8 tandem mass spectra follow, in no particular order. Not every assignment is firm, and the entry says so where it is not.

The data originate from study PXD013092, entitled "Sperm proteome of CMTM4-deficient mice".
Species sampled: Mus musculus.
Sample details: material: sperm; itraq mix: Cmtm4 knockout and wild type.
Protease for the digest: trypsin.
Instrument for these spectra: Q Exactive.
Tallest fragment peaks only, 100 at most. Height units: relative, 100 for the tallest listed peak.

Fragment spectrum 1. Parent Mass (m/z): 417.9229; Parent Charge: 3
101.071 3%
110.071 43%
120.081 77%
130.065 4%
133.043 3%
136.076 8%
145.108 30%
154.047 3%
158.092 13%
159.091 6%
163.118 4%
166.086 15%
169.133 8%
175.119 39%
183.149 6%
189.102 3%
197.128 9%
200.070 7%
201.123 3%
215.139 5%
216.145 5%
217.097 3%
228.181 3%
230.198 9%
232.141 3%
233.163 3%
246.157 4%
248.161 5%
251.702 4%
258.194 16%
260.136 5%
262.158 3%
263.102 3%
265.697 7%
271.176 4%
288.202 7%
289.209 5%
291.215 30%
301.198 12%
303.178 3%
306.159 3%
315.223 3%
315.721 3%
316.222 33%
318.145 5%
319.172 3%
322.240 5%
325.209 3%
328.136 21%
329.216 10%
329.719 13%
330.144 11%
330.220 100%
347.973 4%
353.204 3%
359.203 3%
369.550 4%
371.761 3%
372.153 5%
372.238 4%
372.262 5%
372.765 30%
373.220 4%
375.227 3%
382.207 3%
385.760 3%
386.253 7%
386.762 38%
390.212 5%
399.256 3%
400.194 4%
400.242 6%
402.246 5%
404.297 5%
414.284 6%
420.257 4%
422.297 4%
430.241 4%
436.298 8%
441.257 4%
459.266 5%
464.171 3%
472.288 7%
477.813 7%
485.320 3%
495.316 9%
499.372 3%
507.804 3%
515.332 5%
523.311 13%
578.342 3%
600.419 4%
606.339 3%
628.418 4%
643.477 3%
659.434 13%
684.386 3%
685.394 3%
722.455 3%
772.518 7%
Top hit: [iTRAQ4plex]-ISNFLLEK[iTRAQ4plex] [possible]
Peak assignments: {"120.081": "Imm-F", "145.108": "cleaved tag", "230.198": "a1", "258.194": "b1", "291.215": "y1", "402.246": "y2-H2O", "420.257": "y2", "441.257": "b3-H2O", "459.266": "b3", "515.332": "y3-H2O", "578.342": "a4", "606.339": "b4", "628.418": "y4-H2O"}

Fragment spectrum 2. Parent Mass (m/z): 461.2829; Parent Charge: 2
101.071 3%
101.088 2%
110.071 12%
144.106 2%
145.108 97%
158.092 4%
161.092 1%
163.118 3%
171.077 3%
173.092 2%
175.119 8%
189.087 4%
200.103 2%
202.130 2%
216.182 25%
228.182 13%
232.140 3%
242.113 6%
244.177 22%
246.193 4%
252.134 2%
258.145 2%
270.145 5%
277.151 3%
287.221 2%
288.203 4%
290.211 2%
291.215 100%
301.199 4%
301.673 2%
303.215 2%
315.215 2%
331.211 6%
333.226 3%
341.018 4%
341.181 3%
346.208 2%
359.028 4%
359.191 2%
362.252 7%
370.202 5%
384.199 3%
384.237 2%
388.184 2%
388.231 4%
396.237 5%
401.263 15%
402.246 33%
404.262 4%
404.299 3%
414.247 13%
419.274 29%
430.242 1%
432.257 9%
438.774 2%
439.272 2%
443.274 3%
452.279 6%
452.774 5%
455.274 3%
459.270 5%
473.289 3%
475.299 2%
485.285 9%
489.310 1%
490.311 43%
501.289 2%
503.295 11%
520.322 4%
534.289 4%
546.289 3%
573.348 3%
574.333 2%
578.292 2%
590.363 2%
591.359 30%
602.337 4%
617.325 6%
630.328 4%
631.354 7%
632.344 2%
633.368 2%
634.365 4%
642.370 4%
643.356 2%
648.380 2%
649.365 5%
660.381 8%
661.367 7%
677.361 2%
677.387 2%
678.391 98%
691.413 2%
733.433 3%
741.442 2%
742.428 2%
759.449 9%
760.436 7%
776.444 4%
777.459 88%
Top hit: [iTRAQ4plex]-VASASAK[iTRAQ4plex] [unlikely] or [iTRAQ4plex]-VAASSAK[iTRAQ4plex] [unlikely]
These differ by one swap of neighbours.
Peak assignments under the best match: {"145.108": "cleaved tag", "216.182": "a1", "244.177": "b1", "287.221": "a2", "291.215": "y1", "315.215": "b2", "362.252": "y2", "384.237": "b3-H2O", "402.246": "b3", "432.257": "y3-NH3", "452.279": "p-H2O(2+)", "452.774": "p-NH3(2+)", "455.274": "b4-H2O", "473.289": "b4", "503.295": "y4-NH3", "520.322": "y4", "631.354": "b6", "660.381": "y6-H2O", "661.367": "y6-NH3", "678.391": "y6"}

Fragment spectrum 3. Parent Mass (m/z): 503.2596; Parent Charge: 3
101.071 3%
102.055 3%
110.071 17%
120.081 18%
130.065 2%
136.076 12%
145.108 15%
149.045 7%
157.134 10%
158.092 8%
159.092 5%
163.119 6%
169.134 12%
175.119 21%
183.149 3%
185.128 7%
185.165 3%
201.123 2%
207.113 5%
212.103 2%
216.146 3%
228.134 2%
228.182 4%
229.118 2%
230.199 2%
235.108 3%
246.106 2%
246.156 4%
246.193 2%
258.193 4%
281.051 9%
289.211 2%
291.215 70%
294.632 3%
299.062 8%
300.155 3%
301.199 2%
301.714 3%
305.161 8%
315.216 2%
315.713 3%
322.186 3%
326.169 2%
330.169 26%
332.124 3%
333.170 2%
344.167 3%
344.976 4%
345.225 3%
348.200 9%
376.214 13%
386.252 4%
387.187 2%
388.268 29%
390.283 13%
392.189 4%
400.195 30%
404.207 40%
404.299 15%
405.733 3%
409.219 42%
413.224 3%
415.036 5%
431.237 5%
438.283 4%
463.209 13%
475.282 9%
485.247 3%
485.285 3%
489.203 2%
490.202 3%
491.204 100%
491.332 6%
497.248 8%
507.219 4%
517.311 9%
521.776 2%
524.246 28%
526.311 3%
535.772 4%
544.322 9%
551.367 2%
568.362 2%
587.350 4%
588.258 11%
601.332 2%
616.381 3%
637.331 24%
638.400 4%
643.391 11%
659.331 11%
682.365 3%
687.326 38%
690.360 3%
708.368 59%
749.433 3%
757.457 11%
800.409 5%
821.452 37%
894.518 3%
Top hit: unknown

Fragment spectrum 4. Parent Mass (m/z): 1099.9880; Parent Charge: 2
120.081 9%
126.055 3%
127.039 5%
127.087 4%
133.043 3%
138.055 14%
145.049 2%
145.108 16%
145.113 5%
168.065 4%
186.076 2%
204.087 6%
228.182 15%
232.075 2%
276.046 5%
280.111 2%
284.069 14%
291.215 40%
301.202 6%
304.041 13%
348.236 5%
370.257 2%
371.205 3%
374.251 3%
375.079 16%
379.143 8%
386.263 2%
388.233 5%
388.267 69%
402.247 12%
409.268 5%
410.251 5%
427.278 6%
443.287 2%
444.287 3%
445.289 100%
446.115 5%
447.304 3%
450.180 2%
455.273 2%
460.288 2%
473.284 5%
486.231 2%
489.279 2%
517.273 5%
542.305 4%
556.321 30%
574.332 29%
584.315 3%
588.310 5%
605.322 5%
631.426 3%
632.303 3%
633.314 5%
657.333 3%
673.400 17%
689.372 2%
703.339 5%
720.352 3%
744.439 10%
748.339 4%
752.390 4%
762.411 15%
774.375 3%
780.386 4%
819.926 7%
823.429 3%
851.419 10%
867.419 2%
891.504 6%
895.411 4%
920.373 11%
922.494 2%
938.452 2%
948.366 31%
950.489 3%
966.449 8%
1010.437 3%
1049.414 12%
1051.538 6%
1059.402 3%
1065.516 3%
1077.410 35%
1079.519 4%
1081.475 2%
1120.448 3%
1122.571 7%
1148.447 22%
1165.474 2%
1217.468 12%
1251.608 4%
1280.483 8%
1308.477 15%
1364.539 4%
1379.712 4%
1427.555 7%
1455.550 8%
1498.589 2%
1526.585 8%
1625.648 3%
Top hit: no confident match

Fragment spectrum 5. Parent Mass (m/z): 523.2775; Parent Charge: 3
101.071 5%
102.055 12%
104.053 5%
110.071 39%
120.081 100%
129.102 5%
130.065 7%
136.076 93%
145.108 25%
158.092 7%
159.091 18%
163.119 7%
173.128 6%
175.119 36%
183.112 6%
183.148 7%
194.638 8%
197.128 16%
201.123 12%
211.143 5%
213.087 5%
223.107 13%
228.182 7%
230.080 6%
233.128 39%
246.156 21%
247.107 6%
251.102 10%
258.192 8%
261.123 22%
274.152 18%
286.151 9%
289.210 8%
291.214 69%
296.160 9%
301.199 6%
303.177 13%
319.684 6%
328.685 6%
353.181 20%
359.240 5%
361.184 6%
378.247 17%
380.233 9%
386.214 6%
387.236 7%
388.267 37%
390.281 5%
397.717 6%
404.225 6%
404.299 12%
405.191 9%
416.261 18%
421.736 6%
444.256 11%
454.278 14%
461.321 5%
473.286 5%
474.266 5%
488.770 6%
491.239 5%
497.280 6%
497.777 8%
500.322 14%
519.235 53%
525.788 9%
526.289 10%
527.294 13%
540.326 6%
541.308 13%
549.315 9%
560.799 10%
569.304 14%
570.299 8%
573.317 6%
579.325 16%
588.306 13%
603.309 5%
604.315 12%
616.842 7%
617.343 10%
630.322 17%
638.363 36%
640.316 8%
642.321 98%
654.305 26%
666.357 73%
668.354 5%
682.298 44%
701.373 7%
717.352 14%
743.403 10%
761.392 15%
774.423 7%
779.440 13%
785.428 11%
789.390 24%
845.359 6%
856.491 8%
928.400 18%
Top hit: not identified

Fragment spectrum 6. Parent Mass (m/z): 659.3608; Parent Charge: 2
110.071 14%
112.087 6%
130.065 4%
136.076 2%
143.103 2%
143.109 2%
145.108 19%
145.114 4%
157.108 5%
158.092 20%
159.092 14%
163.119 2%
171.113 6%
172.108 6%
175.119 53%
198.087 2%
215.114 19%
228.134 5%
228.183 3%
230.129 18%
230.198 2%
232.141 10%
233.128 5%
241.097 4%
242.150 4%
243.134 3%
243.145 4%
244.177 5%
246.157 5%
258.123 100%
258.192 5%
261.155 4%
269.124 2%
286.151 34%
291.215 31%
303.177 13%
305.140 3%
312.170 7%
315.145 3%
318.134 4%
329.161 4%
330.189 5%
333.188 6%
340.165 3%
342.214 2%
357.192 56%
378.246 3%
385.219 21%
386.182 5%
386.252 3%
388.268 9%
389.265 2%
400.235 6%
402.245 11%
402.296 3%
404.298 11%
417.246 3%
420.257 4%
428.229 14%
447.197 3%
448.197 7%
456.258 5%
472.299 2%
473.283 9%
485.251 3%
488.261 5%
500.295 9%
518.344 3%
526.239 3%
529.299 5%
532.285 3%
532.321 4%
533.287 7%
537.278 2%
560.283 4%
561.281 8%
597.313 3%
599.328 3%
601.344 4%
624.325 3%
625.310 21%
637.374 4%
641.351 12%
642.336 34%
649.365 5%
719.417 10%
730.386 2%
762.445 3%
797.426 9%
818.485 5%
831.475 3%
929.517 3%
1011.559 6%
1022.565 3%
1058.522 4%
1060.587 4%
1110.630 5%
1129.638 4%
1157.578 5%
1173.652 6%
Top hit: unassigned

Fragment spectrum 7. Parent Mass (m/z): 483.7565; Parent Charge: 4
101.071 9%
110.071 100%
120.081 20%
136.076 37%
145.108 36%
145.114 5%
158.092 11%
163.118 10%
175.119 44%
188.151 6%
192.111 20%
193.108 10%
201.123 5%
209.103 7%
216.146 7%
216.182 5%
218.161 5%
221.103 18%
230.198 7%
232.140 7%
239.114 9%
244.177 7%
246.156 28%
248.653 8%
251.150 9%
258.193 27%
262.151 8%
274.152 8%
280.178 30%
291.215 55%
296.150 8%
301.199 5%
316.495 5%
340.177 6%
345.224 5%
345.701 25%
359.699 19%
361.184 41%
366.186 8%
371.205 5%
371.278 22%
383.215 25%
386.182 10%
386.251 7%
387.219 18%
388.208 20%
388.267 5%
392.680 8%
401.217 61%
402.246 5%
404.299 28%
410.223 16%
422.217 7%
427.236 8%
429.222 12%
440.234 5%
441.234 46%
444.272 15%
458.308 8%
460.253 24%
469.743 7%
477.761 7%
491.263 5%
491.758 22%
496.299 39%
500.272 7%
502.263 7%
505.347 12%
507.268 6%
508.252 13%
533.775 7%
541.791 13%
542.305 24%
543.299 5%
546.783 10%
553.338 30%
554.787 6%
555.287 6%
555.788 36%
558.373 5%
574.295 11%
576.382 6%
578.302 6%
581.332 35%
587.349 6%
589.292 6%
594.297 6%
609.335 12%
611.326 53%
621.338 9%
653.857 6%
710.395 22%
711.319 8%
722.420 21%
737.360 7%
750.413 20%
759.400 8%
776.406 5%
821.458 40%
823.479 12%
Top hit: not identified

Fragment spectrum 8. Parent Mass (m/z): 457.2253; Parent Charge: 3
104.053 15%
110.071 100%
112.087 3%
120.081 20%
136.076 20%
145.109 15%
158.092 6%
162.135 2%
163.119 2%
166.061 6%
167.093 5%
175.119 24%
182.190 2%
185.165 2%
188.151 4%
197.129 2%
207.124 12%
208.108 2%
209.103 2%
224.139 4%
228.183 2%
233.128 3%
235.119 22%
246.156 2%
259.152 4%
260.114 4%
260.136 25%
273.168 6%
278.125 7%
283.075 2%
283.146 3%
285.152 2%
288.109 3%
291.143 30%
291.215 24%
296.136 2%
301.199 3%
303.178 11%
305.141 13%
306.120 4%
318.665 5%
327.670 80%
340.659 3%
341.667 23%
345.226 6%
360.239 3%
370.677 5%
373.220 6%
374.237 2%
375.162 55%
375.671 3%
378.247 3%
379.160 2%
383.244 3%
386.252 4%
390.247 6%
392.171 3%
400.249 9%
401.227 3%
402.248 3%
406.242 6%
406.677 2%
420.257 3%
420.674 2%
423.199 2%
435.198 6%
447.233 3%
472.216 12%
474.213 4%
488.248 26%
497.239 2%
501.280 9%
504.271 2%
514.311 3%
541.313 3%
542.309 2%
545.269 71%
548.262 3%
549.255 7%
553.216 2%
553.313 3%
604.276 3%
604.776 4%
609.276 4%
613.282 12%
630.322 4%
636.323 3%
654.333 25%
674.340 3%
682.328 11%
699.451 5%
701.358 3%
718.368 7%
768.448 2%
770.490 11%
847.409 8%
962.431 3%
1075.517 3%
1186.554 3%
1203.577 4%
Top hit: no reliable match